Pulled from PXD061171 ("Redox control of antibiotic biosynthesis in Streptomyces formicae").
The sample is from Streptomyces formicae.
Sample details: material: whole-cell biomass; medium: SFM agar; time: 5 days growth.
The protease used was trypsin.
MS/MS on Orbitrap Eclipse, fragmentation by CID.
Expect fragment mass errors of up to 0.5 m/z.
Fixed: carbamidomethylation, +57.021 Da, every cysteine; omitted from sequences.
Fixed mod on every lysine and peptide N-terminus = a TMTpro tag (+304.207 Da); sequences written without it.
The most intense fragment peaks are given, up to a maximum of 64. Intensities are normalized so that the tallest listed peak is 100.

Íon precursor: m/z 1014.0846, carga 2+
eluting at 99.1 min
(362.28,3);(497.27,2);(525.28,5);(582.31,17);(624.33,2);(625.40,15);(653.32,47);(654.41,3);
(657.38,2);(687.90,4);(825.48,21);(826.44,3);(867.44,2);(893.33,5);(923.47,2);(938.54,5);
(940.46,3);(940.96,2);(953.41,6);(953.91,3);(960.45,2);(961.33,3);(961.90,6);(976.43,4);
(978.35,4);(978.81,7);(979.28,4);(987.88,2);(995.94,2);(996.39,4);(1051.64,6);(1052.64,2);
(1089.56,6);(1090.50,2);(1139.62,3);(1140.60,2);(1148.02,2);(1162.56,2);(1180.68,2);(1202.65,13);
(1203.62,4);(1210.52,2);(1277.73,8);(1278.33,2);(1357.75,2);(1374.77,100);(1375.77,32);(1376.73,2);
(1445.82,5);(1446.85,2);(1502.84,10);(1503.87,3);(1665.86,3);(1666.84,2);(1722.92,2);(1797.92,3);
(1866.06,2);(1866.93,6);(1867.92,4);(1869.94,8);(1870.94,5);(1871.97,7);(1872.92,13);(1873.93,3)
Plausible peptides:
  GYGAPPELLPALLNAAR, probability 0.99
Modifications: only the fixed ones; Molecular formula: C87[13C]7H152N22[15N]2O25; Matched intensity: 72%; Backbone bonds with an ion: 10 of 16; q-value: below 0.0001; Protein's organism: Streptomyces formicae; Precursor neutral mass: 2026.155 Da; Order taken from the database: P10-A11, L12-R17
Fragment ions: b1 at 362.28; a2 at 497.27; b2 at 525.28; b3 at 582.31; a4 at 625.40; b4 at 653.32; b4 13C at 654.41; y6 at 657.38; y13²⁺ at 687.90; y8 at 825.48; y8 13C at 826.44; y9 at 938.54; b7 at 976.43; y10 at 1051.64; y10 13C at 1052.64; b8 at 1089.56; b8 13C at 1090.50; y11 at 1180.68; b9 at 1202.65; b9 13C at 1203.62; y12 at 1277.73; y13-NH3 at 1357.75; y13 at 1374.77; y13 13C at 1375.77; y14 at 1445.82; y14 13C at 1446.85; y15 at 1502.84; y15 13C at 1503.87; y16 at 1665.86; y16 13C at 1666.84